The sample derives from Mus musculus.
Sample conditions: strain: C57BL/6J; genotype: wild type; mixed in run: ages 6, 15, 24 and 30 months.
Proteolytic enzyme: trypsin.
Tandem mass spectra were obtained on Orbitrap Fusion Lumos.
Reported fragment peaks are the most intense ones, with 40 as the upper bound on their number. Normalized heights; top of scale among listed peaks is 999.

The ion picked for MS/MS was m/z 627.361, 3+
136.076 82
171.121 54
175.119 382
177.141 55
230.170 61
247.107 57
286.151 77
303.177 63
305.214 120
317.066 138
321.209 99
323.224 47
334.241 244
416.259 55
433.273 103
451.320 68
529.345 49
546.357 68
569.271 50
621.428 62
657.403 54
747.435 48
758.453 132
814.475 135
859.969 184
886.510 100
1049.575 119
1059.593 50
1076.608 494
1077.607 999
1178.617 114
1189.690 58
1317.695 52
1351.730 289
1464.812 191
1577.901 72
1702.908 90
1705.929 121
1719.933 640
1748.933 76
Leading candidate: [TMTpro]-GAIREYQTQLIQR (99%)
Calculated mass: 1879.0600 Da
Share of listed intensity explained: 42%
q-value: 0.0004
From protein: Cytoplasmic dynein 1 heavy chain 1 (Dync1h1, Q9JHU4)
Residues: 597-609
Protein's organism: Mus musculus
Measured neutral mass: 1879.061 Da
Matched peaks:
136.076 82 immonium Y
171.121 54 ?
175.119 382 y1
177.141 55 ?
230.170 61 ?
247.107 57 ?
286.151 77 y2-NH3
303.177 63 y2
305.214 120 intact tag
317.066 138 ?
321.209 99 ?
323.224 47 ?
334.241 244 a1
416.259 55 y3
433.273 103 b2
451.320 68 ?
529.345 49 y4
546.357 68 b3
569.271 50 ?
621.428 62 ?
657.403 54 y5
747.435 48 ?
758.453 132 y6
814.475 135 b5-NH3
859.969 184 ?
886.510 100 y7
1049.575 119 y8
1059.593 50 ?
1076.608 494 ?
1077.607 999 ?
1178.617 114 y9
1189.690 58 ?
1317.695 52 y10-NH3
1351.730 289 b9
1464.812 191 b10
1577.901 72 b11
1702.908 90 ?
1705.929 121 ?
1719.933 640 ?
1748.933 76 ?